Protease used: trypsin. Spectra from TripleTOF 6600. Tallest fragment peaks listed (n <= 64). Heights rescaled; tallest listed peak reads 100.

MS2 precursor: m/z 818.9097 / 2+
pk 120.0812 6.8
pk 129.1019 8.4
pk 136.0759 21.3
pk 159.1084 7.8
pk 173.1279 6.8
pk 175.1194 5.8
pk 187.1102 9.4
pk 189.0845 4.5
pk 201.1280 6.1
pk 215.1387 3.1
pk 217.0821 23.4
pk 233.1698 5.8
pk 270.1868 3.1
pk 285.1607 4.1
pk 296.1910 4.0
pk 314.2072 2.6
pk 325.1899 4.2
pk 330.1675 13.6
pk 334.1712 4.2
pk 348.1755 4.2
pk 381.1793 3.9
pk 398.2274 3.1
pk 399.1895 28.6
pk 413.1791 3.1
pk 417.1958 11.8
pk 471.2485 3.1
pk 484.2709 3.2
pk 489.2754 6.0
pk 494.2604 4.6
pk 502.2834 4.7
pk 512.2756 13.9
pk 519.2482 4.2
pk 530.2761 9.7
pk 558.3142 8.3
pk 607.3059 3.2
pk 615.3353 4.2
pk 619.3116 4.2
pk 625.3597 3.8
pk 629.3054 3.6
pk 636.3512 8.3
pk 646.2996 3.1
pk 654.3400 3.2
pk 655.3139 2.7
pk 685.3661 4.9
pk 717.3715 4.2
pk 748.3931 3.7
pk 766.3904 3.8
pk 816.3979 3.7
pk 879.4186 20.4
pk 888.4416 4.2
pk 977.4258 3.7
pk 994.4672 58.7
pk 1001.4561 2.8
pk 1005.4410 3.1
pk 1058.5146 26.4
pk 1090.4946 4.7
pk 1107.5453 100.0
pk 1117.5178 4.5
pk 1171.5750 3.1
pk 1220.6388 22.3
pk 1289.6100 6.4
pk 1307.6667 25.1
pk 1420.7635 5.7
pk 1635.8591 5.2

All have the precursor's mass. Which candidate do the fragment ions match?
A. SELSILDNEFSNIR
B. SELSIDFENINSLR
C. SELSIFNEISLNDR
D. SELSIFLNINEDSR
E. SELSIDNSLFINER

SELSILDNEFSNIR, option A. b and y ions matched: 15 for A, 11 for B, 11 for C, 10 for D and 10 for E.

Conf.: near certain
Annotated peaks: 175.12 (y1) | 489.28 (y4) | 636.35 (y5) | 879.42 (y7) | 994.47 (y8) | 1107.55 (y9) | 1220.64 (y10) | 1307.67 (y11) | 654.34 (y11^2) | 1420.76 (y12) | 217.08 (b2) | 330.17 (b3) | 417.20 (b4) | 530.28 (b5) | 1001.46 (b9) | 619.31 (y5-NH3) | 977.43 (y8-NH3) | 1090.49 (y9-NH3) | 1289.61 (y11-H2O) | 766.39 (y13-H2O^2) | 399.19 (b4-H2O) | 512.28 (b5-H2O) | 625.36 (b6-H2O) | 189.08 (a2) | 502.28 (a5) | 173.13 (internal LS-CO) | 201.13 (internal LS) | 314.21 (internal LSI) | 120.08 (Imm-F)